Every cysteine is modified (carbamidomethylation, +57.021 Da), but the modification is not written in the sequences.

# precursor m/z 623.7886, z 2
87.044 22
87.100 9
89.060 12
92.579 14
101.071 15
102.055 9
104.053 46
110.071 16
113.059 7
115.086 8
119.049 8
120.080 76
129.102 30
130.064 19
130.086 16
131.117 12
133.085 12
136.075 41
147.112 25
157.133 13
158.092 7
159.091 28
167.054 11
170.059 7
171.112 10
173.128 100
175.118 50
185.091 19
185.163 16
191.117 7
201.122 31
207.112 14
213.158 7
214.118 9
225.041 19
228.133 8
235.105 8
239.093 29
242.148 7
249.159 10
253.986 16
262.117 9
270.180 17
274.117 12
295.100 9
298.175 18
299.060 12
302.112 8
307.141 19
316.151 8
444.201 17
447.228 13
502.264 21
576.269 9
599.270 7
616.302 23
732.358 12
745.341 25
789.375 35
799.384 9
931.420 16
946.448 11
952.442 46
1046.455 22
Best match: SLDWENPTER, probability 99%
Mods: none
Mass error: +0.1 ppm
Cleavages seen: 6 of 9
From protein: Glycogen debranching enzyme (AGL, P35573)
Peak identities: imm(E) (102.055), y1-NH3 (158.092), imm(W) (159.091), a2 (173.128), y1 (175.118), b2 (201.122), b3 (316.151), y4 (502.264), y5-NH3 (599.270), y5 (616.302), y6 (745.341), y7 (931.420), y8 (1046.455)

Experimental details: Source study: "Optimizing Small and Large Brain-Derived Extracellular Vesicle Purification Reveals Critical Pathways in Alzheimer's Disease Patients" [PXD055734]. Material from Homo sapiens was analysed. The sample: material: brain-derived extracellular vesicles (prefrontal cortex, post-mortem); clinical group: Alzheimer's disease; extract: enriched-large extracellular vesicles; brain dissociation enzyme: collagenase. The digest was prepared with trypsin. Acquisition: HCD on Q Exactive.